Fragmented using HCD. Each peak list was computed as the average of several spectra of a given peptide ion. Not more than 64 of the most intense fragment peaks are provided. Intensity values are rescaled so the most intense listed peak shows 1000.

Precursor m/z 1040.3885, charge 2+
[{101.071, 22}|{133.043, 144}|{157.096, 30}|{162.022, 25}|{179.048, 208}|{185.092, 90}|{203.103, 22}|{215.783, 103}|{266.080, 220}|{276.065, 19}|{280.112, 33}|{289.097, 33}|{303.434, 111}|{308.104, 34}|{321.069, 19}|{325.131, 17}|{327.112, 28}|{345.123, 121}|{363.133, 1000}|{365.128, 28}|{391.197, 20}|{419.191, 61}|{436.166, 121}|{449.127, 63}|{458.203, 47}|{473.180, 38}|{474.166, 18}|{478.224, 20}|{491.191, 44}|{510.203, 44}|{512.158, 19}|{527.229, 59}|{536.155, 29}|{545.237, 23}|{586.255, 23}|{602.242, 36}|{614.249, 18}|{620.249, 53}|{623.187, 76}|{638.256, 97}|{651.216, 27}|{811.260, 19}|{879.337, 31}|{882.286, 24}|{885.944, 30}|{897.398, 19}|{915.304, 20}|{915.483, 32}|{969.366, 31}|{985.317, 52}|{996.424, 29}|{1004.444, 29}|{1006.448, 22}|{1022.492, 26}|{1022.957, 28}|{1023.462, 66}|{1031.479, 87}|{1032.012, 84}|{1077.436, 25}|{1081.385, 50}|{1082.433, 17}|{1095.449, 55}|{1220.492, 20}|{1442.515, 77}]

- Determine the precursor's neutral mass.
  Subtract 1.00728 from the m/z and multiply the result by 2: 2078.762 Da.

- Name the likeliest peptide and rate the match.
  TTC(cam)FQPTC(cam)VSSC(cam)C(cam)QPSC(cam) (99%)

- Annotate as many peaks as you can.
  imm Q 101.071, imm C(cam) 133.043, y1 179.048, b2-H2O 185.092, b2 203.103, y2 266.080, internal-C(cam)F-CO 280.112, internal-C(cam)Q 289.097, internal-C(cam)F 308.104, internal-C(cam)C(cam) 321.069, b3-H2O 345.123, b3 363.133, internal-C(cam)FQ 436.166, internal-C(cam)C(cam)Q 449.127, internal-PTC(cam)V 458.203, y4-H2O 473.180, y4-NH3 474.166, y4 491.191, b4 510.203, internal-SC(cam)C(cam)Q 536.155, internal-PTC(cam)VS 545.237, b5-H2O 620.249, b5 638.256, y6 811.260, y8 985.317, b9 1095.449, y12 1442.515

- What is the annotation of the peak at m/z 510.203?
  The peak at m/z 510.203 is assigned to b4, which represents the first 4 residues (TTCF), charge 1+.

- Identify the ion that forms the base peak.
  At m/z 363.133: b3, corresponding to the first 3 residues (TTC), charge 1+.

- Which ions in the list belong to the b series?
  b2, b3, b4, b5 and b9.